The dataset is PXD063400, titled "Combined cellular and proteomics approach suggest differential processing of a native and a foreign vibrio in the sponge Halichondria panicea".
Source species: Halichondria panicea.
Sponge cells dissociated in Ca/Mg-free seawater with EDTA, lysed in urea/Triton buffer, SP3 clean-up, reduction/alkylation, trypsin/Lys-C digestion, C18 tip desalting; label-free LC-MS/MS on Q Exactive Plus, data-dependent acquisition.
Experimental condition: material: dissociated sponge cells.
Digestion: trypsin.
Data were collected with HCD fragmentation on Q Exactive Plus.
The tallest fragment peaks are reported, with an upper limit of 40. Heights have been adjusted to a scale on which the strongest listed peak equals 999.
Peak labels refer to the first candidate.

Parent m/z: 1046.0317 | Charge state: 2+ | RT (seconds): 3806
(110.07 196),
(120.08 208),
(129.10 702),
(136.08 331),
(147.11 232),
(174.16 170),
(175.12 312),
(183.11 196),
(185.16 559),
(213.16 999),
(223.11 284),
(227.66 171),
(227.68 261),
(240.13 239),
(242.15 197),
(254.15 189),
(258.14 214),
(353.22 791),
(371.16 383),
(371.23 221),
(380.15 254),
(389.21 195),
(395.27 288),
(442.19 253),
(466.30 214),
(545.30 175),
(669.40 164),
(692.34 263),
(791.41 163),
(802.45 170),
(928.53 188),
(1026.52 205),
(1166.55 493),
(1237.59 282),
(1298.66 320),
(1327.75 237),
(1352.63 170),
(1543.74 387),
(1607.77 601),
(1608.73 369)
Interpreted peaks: y1 147.11 | y3 389.21 | y5 545.30 | y6 692.34 | y7 791.41 | y10 1166.55 | y11 1237.59 | y12 1352.63 | y15 1607.77 | b2 213.16 | y1-H2O 129.10 | y2-NH3 258.14 | b4-H2O 395.27 | b5-H2O 466.30 | a2 185.16 | int. PSAD 371.16 | int. PSADA 442.19 | imm F 120.08
Best match: VIISAPSADAPMFVM[+15.9949]GVNQK, probability 99%
PTMs: oxidation on M15 | Elemental formula: C92H151N23O28S2 | Error: -2.5 ppm | Explained intensity: 52% | Backbone bonds with an ion: 10 of 19 | Protein match: Glyceraldehyde-3-phosphate dehydrogenase (A0A6C0SMU3) | Location: 180-199 | Neutral mass: 2090.049 Da